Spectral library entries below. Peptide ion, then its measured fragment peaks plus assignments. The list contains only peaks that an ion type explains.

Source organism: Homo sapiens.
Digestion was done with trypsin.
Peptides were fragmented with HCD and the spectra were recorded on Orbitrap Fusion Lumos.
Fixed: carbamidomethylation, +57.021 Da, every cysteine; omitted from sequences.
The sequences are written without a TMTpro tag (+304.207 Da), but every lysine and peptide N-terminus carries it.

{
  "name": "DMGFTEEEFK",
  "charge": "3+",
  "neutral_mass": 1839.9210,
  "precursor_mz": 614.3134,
  "ions": {"120.081": [58, "immonium F"], "203.102": [7, "internal TE-28"], "213.087": [13, "internal TE-18"], "226.163": [2, "y1^2+"], "231.097": [18, "internal TE"], "231.113": [17, "internal FT-18"], "241.082": [20, "internal EE-18"], "249.123": [3, "internal FT"], "259.092": [18, "internal EE"], "299.698": [8, "y2^2+"], "305.214": [8, "tag ion"], "342.129": [2, "internal TEE-18"], "360.140": [6, "internal TEE"], "420.241": [21, "b1"], "451.320": [100, "y1"], "523.287": [2, "a2"], "551.282": [20, "b2"], "580.309": [2, "a3"], "598.388": [81, "y2"], "608.304": [73, "b3"], "709.420": [10, "y3-18"], "727.377": [21, "a4"], "727.431": [27, "y3"], "755.372": [65, "b4"], "828.424": [5, "a5"], "838.408": [30, "b5-18"], "838.463": [5, "y4-18"], "856.418": [25, "b5"], "856.474": [13, "y4"], "957.466": [6, "a6"], "967.450": [4, "b6-18"], "967.509": [2, "y5-18"], "985.461": [23, "b6"], "1086.505": [1, "a7"], "1114.503": [12, "b7"], "1215.549": [2, "a8"], "1243.546": [7, "b8"]}
}
Probability: 99%

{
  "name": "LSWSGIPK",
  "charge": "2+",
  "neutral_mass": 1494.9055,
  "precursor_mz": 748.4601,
  "ions": {"159.091": [16, "immonium W"], "305.214": [16, "tag ion"], "390.303": [11, "a1"], "418.298": [31, "b1"], "451.320": [18, "y1"], "505.330": [11, "b2"], "548.372": [100, "y2"], "661.456": [4, "y3"], "663.416": [2, "a3"], "673.400": [2, "b3-18"], "691.408": [4, "b3"], "718.478": [5, "y4"], "778.440": [5, "b4"], "779.444": [5, "b4 13C"], "805.508": [5, "y5"], "835.462": [14, "b5"], "920.550": [7, "a6"], "948.545": [21, "b6"], "991.587": [2, "y6"], "1078.619": [4, "y7"]}
}
Probability: 90%

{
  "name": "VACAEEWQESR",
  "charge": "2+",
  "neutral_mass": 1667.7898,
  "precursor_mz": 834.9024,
  "ions": {"112.087": [3, "immonium R-17"], "158.092": [5, "y1-17"], "159.092": [16, "immonium W"], "175.119": [23, "y1"], "245.124": [8, "y2-17"], "262.151": [51, "y2"], "305.214": [23, "tag ion"], "374.167": [3, "y3-17"], "376.288": [28, "a1"], "391.194": [8, "y3"], "404.283": [69, "b1"], "432.155": [3, "internal ACAE"], "444.188": [4, "internal EWQ"], "447.325": [2, "a2"], "475.320": [26, "b2"], "490.161": [2, "internal CAEE"], "502.225": [5, "y4-17"], "519.252": [6, "y4"], "607.356": [5, "a3"], "635.351": [17, "b3"], "678.393": [4, "a4"], "688.305": [5, "y5-17"], "705.331": [51, "y5"], "706.388": [13, "b4"], "825.897": [14, "precursor-18^2+"], "936.477": [7, "a6"], "946.462": [3, "b6-18"], "963.415": [10, "y7"], "964.473": [59, "b6"], "1034.453": [22, "y8"], "1122.557": [7, "a7"], "1150.552": [15, "b7"], "1194.483": [28, "y9"], "1247.516": [3, "y10-18"], "1248.503": [4, "y10-17"], "1250.616": [3, "a8"], "1265.521": [100, "y10"], "1278.612": [11, "b8"], "1407.654": [11, "b9"]}
}
Probability: 99%

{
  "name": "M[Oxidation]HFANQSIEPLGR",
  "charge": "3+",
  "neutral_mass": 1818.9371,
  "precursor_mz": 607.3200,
  "ions": {"110.071": [25, "immonium H"], "120.081": [71, "immonium F"], "158.092": [3, "y1-17"], "175.119": [11, "y1"], "183.149": [6, "internal PL-28"], "191.118": [3, "internal FA-28"], "211.144": [3, "internal PL"], "219.113": [3, "internal FA"], "221.642": [3, "y4^2+"], "232.140": [9, "y2"], "243.109": [7, "internal NQ"], "285.134": [4, "internal HF"], "295.158": [72, "b2^2+"], "345.224": [3, "y3"], "368.692": [38, "b3^2+"], "404.211": [28, "b4^2+"], "425.251": [17, "y4-17"], "441.246": [4, "y8-18^2+"], "442.277": [100, "y4"], "452.250": [33, "b1"], "461.232": [23, "b5^2+"], "516.749": [3, "b6-17^2+"], "525.262": [16, "b6^2+"], "525.311": [46, "b2-64"], "553.309": [9, "y5-18"], "559.772": [16, "b7-18^2+"], "561.314": [11, "a2"], "568.777": [8, "b7^2+"], "571.319": [43, "y5"], "585.987": [4, "precursor-64^3+"], "589.309": [66, "b2"], "601.644": [5, "precursor-17^3+"], "672.379": [9, "b3-64"], "684.404": [45, "y6"], "684.853": [4, "y12^2+"], "736.378": [7, "b3"], "743.416": [8, "b4-64"], "753.423": [4, "y7-18"], "771.435": [88, "y7"], "807.414": [6, "b4"], "857.459": [7, "b5-64"], "881.483": [6, "y8-18"], "882.468": [22, "y8-17"], "899.494": [32, "y8"], "921.457": [6, "b5"], "996.511": [16, "y9-17"], "1013.536": [69, "y9"], "1067.547": [18, "y10-17"], "1084.573": [69, "y10"], "1214.614": [5, "y11-17"], "1231.642": [14, "y11"], "1368.702": [4, "y12"]}
}
Probability: 99%

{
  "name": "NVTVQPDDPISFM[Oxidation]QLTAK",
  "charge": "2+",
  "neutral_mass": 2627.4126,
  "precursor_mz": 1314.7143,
  "ions": {"305.214": [13, "tag ion"], "419.258": [35, "b1"], "451.320": [38, "y1"], "518.325": [42, "b2"], "522.358": [29, "y2"], "619.373": [59, "b3"], "623.405": [28, "y3"], "690.445": [12, "a4"], "718.442": [52, "b4"], "736.487": [23, "y4"], "818.506": [14, "a5"], "846.500": [100, "b5"], "864.543": [13, "y5"], "1058.578": [12, "b7"], "1173.607": [43, "b8"], "1391.820": [24, "y10-64"], "1392.822": [30, "y10-64 13C"], "1455.824": [15, "y10"], "1456.822": [20, "y10 13C"], "1718.924": [15, "y13-64"], "1719.930": [23, "y13-64 13C"], "1782.932": [15, "y13"]}
}
Probability: 99%